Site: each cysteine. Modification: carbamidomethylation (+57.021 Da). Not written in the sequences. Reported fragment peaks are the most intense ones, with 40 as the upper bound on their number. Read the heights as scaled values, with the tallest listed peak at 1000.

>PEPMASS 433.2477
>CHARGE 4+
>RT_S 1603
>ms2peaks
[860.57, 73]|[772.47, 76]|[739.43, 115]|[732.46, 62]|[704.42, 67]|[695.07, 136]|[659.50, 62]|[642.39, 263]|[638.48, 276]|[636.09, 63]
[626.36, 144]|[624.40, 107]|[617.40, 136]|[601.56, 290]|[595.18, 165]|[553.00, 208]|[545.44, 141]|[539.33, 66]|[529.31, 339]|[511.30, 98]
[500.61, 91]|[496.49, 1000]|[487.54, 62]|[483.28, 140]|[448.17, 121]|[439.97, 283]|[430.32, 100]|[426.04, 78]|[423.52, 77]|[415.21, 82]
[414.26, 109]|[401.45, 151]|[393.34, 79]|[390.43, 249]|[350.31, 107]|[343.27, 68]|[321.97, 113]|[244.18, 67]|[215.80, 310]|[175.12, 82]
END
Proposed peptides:
1. DKVADPILVHPDVRR (almost certain, 99%)
Mods: none
Chemical formula: C76H128N24O22
Bonds covered: 13 of 14
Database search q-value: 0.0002
Neutral mass: 1728.962 Da
Stretches of unproven order: V13-R14
Annotated peaks: y8^2 496.49 | b5 529.31 | y3^2 215.80 | y10^2 601.56 | y7^2 439.97 | y5 642.39 | y6^2 390.43 | y9^2 553.00 | y10^3 401.45 | b6 626.36 | y4 545.44 | b7 739.43 | y5^2 321.97 | b4 414.26 | y5-18 624.40 | y3 430.32 | b5-18 511.30 | y1 175.12 | y7-18 860.57 | b3 343.27 | b2 244.18 | y14^3 539.33 | y8-18^2 487.54

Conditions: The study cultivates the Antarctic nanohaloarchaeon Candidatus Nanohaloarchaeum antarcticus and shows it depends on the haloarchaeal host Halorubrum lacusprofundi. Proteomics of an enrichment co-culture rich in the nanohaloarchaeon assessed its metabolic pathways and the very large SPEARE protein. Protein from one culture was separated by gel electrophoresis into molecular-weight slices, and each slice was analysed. Sample details: run type: fraction series; organism: Candidatus Nanohaloarchaeum antarcticus with Halorubrum lacusprofundi (enrichment co-culture); material: cells (whole cell protein extract); extract: SDS-PAGE gel slice, in-gel trypsin digest; fraction: gel slice 52-95 kDa. Proteolysis: trypsin. Note that the instrument was Orbitrap Fusion Lumos. Fragment m/z values are accurate only to about 0.5.